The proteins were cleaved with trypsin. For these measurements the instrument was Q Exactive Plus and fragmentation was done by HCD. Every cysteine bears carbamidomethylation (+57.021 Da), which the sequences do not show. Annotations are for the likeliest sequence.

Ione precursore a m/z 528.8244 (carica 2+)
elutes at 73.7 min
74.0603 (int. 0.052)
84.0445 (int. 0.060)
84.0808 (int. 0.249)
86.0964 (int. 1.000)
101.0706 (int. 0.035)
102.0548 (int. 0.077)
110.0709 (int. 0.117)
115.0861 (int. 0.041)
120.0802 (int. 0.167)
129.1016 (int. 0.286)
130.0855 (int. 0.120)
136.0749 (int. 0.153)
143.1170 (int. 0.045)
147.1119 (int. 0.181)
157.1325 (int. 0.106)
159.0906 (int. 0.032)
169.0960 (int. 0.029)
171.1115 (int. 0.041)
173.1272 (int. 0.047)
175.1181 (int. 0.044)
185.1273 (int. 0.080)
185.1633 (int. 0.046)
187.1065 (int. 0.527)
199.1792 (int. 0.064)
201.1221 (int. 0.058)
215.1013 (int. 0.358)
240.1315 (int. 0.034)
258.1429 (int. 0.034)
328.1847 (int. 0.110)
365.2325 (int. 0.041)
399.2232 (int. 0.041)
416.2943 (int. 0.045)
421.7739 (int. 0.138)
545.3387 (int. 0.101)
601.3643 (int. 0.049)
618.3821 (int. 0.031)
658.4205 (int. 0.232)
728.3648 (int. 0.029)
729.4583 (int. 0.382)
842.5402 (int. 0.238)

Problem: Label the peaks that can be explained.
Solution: 84.0808 is Imm-K-NH3, 86.0964 is Imm-L/I, 129.1016 is y1-H2O, 130.0855 is y1-NH3, 147.1119 is y1, 157.1325 is internal LA-CO, 185.1273 is internal LA, 187.1065 is a2, 215.1013 is b2, 328.1847 is b3, 365.2325 is y6++, 399.2232 is b4, 416.2943 is y3, 421.7739 is y7++, 545.3387 is y4, 658.4205 is y5, 729.4583 is y6, 842.5402 is y7

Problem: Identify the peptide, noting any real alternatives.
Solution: DVLALQ[+0.9840]RLK (confident, 99%)

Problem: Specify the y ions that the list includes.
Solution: y1, y3, y4, y5, y6 and y7.

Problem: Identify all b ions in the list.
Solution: b2, b3 and b4.

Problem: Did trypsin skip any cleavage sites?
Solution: It contains 1, located after R7.